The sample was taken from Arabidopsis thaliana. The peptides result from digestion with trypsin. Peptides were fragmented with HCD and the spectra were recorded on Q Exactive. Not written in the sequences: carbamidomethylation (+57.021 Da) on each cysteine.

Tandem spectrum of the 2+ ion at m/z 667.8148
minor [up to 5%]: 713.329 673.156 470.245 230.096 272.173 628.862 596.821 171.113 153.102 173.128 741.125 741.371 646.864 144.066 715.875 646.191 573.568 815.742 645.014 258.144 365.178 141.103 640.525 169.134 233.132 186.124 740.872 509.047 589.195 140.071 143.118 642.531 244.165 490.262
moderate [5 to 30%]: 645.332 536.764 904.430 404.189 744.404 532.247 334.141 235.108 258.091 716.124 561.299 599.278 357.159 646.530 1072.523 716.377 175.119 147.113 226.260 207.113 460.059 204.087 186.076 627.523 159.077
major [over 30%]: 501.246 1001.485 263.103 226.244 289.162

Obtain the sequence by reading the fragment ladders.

Converting the precursor at m/z 667.8148 (2+) to neutral mass gives 1333.615 Da.

From a start of water plus a proton (19.018), the y ions read from the C-terminal end:
y1 175.119: +156.101 = R
y2 289.162: +114.043 = N
y3 404.189: +115.027 = perhaps D
y4 532.247: +128.058 = Q
y5 645.332: +113.085 = L/I
y6 744.404: +99.072 = V
y7 904.430: +160.026 = C(+57.02)
y8 1001.485: +97.055 = P
y9 1072.523: +71.038 = A
What remains between the final y ion and the whole peptide (MH+)? 262.10 = possibly D + F, or M + M

The b ions, taken from the N-terminus, build up from a proton (1.007):
b2 263.103: +262.096 = possibly D + F, or M + M
b3 334.141: +71.038 = A

From these steps alone: <gap 262.096>APCVLQ<gap 115.027>NR. L stands for leucine or isoleucine, which have the same mass.

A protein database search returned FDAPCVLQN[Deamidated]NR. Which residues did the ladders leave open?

262.096 Da is FD, whose residues add up to 262.095.
115.027 Da is N[Deamidated], whose residues add up to 115.027.
The whole peptide comes to 1333.608 Da, against 1333.615 measured.

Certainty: strong, 95%
Assignments: 175.119: y1, 230.096: int PC-28, 235.108: a2, 258.091: int PC, 263.103: b2, 289.162: y2, 334.141: b3, 357.159: int PCV, 404.189: y3, 470.245: int PCVL, 501.246: y8^2, 532.247: y4, 536.764: y9^2, 645.332: y5, 713.329: int PCVLQN[Deamidated], 744.404: y6, 904.430: y7, 1001.485: y8, 1072.523: y9